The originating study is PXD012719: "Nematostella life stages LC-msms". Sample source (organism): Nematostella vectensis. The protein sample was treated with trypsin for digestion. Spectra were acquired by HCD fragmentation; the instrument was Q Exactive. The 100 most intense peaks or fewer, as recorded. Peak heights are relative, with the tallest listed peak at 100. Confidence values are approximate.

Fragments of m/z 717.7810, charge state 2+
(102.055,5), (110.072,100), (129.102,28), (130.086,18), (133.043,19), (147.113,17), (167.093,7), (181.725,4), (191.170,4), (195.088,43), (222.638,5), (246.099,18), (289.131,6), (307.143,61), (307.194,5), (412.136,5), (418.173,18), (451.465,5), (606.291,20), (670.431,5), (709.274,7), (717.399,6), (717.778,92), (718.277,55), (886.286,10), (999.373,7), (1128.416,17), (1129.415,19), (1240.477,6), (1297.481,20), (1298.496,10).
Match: HGC(+57.02)GC(+57.02)QEGLEC(+57.02)K
Posterior probability: 99%
Formula: C54H87N19O21S3; Calculated monoisotopic mass: 1433.5486 Da; Matched intensity: 90%; Source protein: Uncharacterized protein (NEMVEDRAFT_v1g199838, A7RNS9); Species: Nematostella vectensis; Precursor neutral mass: 1433.547 Da; Order not shown by the fragments: C3-G4, C5-E7
Fragment matches: 102.055 = imm(E), 110.072 = imm(H), 129.102 = y1-H2O+, 130.086 = y1-NH3+, 133.043 = imm(C(cam)), 147.113 = y1+, 167.093 = a2+, 195.088 = b2+, 289.131 = y2-H2O+, 307.143 = y2+, 412.136 = b4+, 418.173 = y3-H2O+, 606.291 = y5+, 709.274 = precursor-NH3++, 717.778 = precursor++, 718.277 = precursor++ isotope, 886.286 = b8+, 999.373 = b9+, 1128.416 = b10+, 1129.415 = b10+ isotope, 1240.477 = y10+, 1297.481 = y11+